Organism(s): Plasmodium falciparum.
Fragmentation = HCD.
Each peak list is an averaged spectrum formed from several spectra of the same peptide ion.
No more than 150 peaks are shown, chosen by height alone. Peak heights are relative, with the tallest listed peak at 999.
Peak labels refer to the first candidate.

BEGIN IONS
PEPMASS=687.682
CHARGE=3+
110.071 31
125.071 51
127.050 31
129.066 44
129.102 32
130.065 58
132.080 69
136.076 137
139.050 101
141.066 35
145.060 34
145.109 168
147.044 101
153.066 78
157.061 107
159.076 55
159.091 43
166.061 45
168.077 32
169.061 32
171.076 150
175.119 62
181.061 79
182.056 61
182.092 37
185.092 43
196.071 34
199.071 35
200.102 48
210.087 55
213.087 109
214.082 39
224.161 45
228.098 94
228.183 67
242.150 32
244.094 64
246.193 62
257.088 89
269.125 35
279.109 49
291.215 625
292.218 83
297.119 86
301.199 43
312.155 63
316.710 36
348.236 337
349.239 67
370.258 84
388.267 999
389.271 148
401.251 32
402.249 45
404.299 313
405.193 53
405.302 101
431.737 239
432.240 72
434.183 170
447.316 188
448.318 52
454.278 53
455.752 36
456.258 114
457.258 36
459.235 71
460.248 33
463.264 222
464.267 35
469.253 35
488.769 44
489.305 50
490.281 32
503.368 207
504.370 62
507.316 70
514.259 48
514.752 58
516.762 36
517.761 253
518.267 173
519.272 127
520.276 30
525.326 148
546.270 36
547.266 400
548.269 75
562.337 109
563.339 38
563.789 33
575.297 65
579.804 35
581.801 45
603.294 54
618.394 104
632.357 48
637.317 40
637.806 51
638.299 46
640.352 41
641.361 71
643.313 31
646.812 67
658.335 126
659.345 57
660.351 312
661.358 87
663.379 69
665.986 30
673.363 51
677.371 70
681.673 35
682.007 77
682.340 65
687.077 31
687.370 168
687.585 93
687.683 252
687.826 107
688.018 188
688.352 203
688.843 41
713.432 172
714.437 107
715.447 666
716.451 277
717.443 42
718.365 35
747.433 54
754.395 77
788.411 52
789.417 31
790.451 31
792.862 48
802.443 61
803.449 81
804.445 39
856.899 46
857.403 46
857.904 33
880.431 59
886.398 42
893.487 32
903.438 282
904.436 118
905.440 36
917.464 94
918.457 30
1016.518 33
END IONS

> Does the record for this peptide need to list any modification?
Yes, it carries an iTRAQ 4-plex tag on the N-terminus, carbamidomethylation on C2 and an iTRAQ 4-plex tag on K14.

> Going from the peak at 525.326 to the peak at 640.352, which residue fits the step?
It works out to 115.026, which fits aspartate (D) (residue mass 115.027).

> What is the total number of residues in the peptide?
Its length is 14 residues.

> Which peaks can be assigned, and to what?
  291.22 y(1)
  388.27 y(2)
  525.33 y(3)
  640.35 y(4)
  754.40 y(5)
  917.46 y(6)
  459.24 y(6)^2
  579.80 y(8)^2
  637.32 y(9)^2
  434.18 b(2)
  547.27 b(3)
  660.35 b(4)
  788.41 b(5)
  903.44 b(6)
  1016.52 b(7)
  370.26 y(2)-H2O
  507.32 y(3)-H2O
  514.26 y(7)-H2O^2
  514.75 y(7)-NH3^2
  632.36 a(4)
  681.67 p-H2O^3
  682.01 p-NH3^3
  687.68 p^3
  110.07 imm(H)
  136.08 imm(Y)
  145.11 cleaved tag
  292.22 y(1) M+1
  389.27 y(2) M+1
  548.27 b(3) M+1
  661.36 b(4) M+1
  682.34 p-NH3^3 M+1
  688.02 p^3 M+1
  688.35 p^3 M+2
  789.42 b(5) M+1
  904.44 b(6) M+1
  905.44 b(6) M+2
  918.46 y(6) M+1

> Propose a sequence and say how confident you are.
(+144.10)-EC(+57.02)IIQDIQYNDHPK(+144.10) 99%

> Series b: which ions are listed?
b2, b3, b4, b5, b6 and b7.